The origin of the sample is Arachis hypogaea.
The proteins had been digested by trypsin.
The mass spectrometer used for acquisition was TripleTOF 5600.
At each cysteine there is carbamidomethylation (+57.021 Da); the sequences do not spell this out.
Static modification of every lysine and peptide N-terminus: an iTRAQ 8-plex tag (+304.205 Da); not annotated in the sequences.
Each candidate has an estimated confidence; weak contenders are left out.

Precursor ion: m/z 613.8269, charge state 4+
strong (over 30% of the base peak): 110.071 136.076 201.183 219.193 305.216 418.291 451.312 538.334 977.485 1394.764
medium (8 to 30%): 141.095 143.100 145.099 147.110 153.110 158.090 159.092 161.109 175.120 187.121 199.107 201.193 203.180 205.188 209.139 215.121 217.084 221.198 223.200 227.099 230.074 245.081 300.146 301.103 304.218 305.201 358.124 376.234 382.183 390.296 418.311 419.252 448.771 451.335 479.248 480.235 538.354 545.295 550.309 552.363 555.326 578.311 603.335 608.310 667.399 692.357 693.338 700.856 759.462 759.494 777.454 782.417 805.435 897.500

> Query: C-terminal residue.
The residue is lysine (K).

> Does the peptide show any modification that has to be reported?
No, nothing to report.

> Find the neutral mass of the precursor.
First m/z − 1.00728, then × 4: 2451.278 Da.

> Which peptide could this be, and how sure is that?
IPPFHVNIGDIYDESK
Probability correct: 99%

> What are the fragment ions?
- immonium H, 110.071
- immonium Y, 136.076
- int. PFH, 382.183
- a1, 390.296
- b1, 418.291
- b5++, 448.771
- y1, 451.312
- y2, 538.354
- b7++, 555.326
- int. PPFHV, 578.311
- y3, 667.399
- b4, 759.462
- y4, 782.417
- b10, 1394.764

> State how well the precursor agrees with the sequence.
Calc. m/z 613.8388, error -19.3 ppm.

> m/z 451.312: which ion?
The ion observed at m/z 451.312 is y1. It represents the last residue (K), charge 1+.

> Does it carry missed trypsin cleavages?
There are none.